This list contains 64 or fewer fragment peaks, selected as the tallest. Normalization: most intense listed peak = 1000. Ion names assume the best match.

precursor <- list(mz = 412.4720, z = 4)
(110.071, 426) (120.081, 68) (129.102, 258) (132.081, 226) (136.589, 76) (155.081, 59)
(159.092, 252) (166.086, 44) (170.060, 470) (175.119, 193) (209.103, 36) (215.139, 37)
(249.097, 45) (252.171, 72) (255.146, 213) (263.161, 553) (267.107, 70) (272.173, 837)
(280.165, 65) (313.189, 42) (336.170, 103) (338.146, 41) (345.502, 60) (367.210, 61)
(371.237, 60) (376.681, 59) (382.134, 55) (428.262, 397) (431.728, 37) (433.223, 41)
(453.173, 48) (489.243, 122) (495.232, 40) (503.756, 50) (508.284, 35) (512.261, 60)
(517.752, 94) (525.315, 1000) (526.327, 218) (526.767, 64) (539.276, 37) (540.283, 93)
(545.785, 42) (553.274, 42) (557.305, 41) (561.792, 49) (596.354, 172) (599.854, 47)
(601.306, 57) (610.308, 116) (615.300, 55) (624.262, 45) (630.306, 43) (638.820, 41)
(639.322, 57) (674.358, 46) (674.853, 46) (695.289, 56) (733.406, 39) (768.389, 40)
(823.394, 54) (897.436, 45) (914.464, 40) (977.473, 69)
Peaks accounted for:
175.119: y1
272.173: y2
136.589: y2²⁺
371.237: y3
525.315: y5
263.161: y5²⁺
596.354: y6
733.406: y7
367.210: y7²⁺
431.728: y8²⁺
977.473: y9
489.243: y9²⁺
545.785: y10²⁺
674.358: y12²⁺
428.262: b3
557.305: b4
914.464: b7
561.792: b9²⁺
610.308: b10²⁺
638.820: b11²⁺
255.146: y2-NH3
508.284: y5-NH3
540.283: b4-NH3
768.389: b6-NH3
897.436: b7-NH3
517.752: b8-NH3²⁺
553.274: b9-NH3²⁺
601.306: b10-H2O²⁺
630.306: b11-NH3²⁺
155.081: internal-PG
209.103: internal-HA
249.097: internal-EH-H2O
267.107: internal-EH
338.146: internal-EHA
382.134: internal-DEH
453.173: internal-DEHA
110.071: Imm-H
159.092: Imm-W
526.327: y5+i
639.322: b11²⁺+i
674.853: y12²⁺+i
Peptide matches:
1. WIKEIDEHAPGVPR, probability 99%
PTMs: none
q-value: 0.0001
Order taken from the database: W1-I2

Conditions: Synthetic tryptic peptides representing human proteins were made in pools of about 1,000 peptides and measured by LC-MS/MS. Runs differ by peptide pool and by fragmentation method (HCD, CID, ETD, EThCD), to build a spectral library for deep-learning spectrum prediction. Experimental condition: run type: standard; material: synthetic tryptic peptide pool. Instrument and fragmentation method: Orbitrap Fusion ETD, HCD. These are synthetic peptides, not a digest.